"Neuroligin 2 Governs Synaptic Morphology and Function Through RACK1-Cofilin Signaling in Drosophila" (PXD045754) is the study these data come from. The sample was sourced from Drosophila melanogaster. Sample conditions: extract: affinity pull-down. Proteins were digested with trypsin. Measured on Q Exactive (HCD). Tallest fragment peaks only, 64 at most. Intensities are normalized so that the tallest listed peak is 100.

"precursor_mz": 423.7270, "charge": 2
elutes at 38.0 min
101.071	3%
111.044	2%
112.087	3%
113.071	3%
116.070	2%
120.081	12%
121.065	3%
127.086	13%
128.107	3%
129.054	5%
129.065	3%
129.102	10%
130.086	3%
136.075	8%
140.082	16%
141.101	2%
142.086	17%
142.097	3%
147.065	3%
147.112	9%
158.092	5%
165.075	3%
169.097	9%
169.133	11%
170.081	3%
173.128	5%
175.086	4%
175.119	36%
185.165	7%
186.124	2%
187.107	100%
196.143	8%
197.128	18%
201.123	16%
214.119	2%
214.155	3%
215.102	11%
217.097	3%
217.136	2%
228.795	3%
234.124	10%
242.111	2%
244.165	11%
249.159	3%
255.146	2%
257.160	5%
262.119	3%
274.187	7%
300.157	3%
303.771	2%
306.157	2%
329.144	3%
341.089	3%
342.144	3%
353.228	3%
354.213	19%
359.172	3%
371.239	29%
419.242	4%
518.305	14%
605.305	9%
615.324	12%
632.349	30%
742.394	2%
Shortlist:
1) DVNFPVR | firm
Modifications: none
Chemical formula: C38H59N11O11
Precursor error: -0.1 ppm
Backbone bonds with an ion: 5 of 6
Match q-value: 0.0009
From protein: Protein Obscurin (Obsc, A8DYP0)
Position in protein: 3556-3562
Species: Drosophila melanogaster
Precursor neutral mass: 845.439 Da
Residues the ladder does not order: D1-V2
Annotated peaks: 112.09 is imm(R-NH3); 120.08 is imm(F); 158.09 is y1-NH3; 169.13 is internal-PV-CO; 175.12 is y1; 186.12 is internal-VN-CO; 187.11 is a2; 197.13 is internal-PV; 214.12 is internal-VN; 215.10 is b2; 234.12 is internal-NF-CO; 257.16 is y2-NH3; 262.12 is internal-NF; 274.19 is y2; 329.14 is b3; 353.23 is y3-H2O; 354.21 is y3-NH3; 359.17 is internal-NFP; 371.24 is y3; 518.31 is y4; 615.32 is y5-NH3; 632.35 is y5